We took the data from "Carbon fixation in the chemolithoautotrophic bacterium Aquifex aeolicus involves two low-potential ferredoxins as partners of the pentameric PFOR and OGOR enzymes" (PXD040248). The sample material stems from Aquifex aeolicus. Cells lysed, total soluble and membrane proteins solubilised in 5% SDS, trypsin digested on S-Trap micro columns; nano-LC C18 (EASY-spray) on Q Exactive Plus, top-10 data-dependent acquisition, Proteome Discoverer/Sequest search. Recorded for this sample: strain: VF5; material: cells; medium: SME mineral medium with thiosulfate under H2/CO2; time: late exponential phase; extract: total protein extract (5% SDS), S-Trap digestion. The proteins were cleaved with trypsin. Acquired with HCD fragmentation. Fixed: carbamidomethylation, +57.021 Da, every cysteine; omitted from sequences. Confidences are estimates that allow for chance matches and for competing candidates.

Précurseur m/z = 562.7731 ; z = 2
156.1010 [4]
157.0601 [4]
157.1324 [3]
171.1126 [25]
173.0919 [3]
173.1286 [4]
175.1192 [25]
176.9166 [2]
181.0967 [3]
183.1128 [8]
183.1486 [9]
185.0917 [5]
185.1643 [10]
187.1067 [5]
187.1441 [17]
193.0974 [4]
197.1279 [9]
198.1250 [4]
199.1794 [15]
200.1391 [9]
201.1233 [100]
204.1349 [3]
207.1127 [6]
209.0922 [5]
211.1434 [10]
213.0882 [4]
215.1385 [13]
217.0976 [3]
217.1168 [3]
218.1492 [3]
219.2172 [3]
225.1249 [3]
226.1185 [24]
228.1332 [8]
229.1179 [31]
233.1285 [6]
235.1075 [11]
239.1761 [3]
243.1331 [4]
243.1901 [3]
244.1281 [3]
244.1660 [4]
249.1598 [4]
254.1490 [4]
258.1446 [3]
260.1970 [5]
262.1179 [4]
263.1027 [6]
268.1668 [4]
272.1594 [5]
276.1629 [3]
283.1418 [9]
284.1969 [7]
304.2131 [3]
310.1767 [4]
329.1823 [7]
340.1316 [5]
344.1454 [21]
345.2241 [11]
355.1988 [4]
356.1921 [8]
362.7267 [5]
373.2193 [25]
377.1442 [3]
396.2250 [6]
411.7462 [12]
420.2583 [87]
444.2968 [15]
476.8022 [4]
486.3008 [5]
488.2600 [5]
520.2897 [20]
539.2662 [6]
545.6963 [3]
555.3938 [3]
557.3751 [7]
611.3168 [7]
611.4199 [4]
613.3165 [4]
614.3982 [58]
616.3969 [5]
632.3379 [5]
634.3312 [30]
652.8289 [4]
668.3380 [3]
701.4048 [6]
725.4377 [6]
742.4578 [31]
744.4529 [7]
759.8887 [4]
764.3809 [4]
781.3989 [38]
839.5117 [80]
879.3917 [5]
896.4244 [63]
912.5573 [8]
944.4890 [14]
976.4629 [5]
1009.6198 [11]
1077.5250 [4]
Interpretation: DLDFNFPTR
Confidence in the match: 99%
Other candidates: none in contention
Mods: none
Molecular formula: C51H73N13O16
Backbone bonds with an ion: 7 of 8
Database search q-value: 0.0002
Protein match: Cell shape-determining protein MreC (aq_847, O67014)
Species: Aquifex aeolicus
Neutral mass: 1123.532 Da
Ion assignments:
201.1233: a(2)
896.4244: y(7)
781.3989: y(6)
229.1179: b(2)
634.3312: y(5)
373.2193: y(3)
175.1192: y(1)
344.1454: b(3)
520.2897: y(4)
356.1921: y(3)-NH3
879.3917: y(7)-NH3
276.1629: y(2)
377.1442: int DFN
Another precursor seems to contribute: IGLPQGIVGLR, 2+, precursor 561.85. Ions: b(2) 171.1126, b(3) 284.1969, y(3) 345.2241, y(5) 557.3751, y(6) 614.3982, y(7) 742.4578, y(8) 839.5117, y(10) 1009.6198